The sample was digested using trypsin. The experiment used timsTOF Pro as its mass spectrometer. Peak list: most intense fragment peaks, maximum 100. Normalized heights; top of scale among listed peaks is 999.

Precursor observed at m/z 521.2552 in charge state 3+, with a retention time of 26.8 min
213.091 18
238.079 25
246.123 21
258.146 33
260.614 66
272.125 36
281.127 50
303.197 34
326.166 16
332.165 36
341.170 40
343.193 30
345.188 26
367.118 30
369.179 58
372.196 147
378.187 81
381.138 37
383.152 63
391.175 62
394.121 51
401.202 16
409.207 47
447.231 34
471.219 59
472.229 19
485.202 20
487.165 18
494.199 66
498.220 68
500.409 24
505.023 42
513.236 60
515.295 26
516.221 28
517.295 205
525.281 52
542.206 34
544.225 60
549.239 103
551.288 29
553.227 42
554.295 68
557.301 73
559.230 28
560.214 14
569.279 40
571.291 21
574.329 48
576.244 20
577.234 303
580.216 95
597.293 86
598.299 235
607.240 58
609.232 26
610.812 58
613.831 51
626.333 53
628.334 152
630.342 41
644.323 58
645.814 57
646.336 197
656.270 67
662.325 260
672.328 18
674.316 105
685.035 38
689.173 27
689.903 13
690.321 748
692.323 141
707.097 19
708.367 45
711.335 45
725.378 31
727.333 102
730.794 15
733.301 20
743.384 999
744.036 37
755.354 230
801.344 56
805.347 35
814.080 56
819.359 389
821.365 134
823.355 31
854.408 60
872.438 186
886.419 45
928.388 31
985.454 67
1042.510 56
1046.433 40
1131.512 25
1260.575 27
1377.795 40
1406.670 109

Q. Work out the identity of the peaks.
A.
303.197 y3+
517.295 y5+
646.336 y6+
743.384 y7+
372.196 y7++
872.438 y8+
391.175 b3+
260.614 b4++
577.234 b5+
690.321 b6+
819.359 b7+
401.202 y4-NH3+
628.334 y6-H2O+
725.378 y7-H2O+
854.408 y8-H2O+
513.236 b5-CH4SO+
559.230 b5-H2O+
560.214 b5-NH3+
801.344 b7-H2O+
549.239 a5+
662.325 a6+
326.166 int(PEV)

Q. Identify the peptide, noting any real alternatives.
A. M(ox)SREGIEPEVDGVK, probability 0.99

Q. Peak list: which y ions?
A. y3, y5, y6, y7 and y8.